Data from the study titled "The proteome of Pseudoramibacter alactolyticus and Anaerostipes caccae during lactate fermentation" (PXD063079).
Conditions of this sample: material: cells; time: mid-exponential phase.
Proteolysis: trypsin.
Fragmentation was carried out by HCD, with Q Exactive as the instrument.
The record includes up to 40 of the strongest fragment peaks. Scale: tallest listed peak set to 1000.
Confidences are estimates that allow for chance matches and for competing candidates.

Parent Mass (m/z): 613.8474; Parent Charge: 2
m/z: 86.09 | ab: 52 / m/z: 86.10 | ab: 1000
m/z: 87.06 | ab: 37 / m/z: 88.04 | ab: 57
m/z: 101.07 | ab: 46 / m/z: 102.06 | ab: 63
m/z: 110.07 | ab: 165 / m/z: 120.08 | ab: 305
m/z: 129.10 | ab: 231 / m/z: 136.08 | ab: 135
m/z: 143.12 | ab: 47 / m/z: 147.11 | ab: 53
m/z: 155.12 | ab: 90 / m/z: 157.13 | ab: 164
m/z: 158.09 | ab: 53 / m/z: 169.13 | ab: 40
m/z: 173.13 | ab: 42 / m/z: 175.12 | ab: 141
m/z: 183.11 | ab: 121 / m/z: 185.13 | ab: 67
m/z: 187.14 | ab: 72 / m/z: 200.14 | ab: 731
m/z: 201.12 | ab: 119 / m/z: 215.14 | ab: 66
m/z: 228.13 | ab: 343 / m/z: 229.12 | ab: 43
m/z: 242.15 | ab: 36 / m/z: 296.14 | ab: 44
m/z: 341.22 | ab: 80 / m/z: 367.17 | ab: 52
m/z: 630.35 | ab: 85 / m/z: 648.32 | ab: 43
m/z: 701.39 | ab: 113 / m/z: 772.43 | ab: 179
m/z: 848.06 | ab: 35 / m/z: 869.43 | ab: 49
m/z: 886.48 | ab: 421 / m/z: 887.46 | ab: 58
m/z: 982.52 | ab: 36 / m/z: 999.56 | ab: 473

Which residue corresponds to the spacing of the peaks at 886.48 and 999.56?
Gap of 113.08 observed, consistent with residue mass 113.08 for leucine or isoleucine (L/I).

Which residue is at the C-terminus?
R, arginine.

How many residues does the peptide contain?
Peptide length = 11 residues.

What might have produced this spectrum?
{"NILNAANEVIR": 0.99}

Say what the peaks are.
86.10: L/I immonium | 87.06: a1+ | 102.06: E immonium | 158.09: y1-NH3+ | 175.12: y1+ | 200.14: a2+ | 201.12: int. EV-CO | 228.13: b2+ | 229.12: int. EV | 341.22: b3+ | 630.35: y5+ | 701.39: y6+ | 772.43: y7+ | 886.48: y8+ | 982.52: y9-NH3+ | 999.56: y9+

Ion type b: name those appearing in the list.
b2 and b3.

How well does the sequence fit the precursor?
The error is +1.9 ppm relative to the theoretical m/z of 613.8462.

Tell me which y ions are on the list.
y1, y5, y6, y7, y8 and y9.

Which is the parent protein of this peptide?
ATP-dependent DNA helicase (ANACAC_03698, B0MJ86, Anaerostipes caccae), residues 286 to 296.